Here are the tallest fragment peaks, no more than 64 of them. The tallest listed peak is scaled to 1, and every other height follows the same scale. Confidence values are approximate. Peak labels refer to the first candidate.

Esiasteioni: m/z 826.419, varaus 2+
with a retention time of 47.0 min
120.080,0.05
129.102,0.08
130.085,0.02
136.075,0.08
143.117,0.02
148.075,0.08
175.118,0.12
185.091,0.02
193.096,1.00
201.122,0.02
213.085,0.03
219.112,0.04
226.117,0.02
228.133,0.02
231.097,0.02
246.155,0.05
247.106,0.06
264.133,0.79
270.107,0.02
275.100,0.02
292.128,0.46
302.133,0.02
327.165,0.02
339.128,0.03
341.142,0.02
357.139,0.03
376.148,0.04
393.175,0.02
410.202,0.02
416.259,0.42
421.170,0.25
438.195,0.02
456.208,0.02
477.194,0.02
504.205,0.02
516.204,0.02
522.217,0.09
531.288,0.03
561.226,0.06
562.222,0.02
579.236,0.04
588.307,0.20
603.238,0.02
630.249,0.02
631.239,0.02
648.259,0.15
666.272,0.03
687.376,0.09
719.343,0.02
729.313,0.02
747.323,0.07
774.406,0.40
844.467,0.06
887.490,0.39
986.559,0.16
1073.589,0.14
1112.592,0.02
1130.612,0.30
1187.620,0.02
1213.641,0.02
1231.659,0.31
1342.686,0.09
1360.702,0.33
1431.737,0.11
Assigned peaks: 136.075 = imm Y, 175.118 = y1, 193.096 = a1, 201.122 = int IS, 213.085 = int ET-H2O, 231.097 = int ET, 246.155 = y2, 264.133 = a2, 292.128 = b2, 302.133 = int AET, 393.175 = a3, 416.259 = y4, 421.170 = b3, 504.205 = b4-H2O, 522.217 = b4, 531.288 = y5, 561.226 = b5-H2O, 579.236 = b5, 588.307 = y6, 648.259 = b6-H2O, 666.272 = b6, 687.376 = y7, 747.323 = b7-H2O, 774.406 = y8, 887.490 = y9, 986.559 = y10, 1073.589 = y11, 1112.592 = y12-H2O, 1130.612 = y12, 1213.641 = y13-H2O, 1231.659 = y13, 1342.686 = y14-H2O, 1360.702 = y14, 1431.737 = y15
Putative peptide: (cam)-YAETGSVISVGDGIAR (85%); something else (15%)
Intensity explained: 88%; Observed mass: 1650.823 Da; Stretches of unproven order: G13-I14

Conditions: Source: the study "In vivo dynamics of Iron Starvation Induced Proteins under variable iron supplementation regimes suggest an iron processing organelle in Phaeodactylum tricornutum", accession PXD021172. The origin of the sample is Phaeodactylum tricornutum. Conditions of this sample: material: cells. Protein digestion was performed with trypsin. The spectra were recorded on Q Exactive Plus.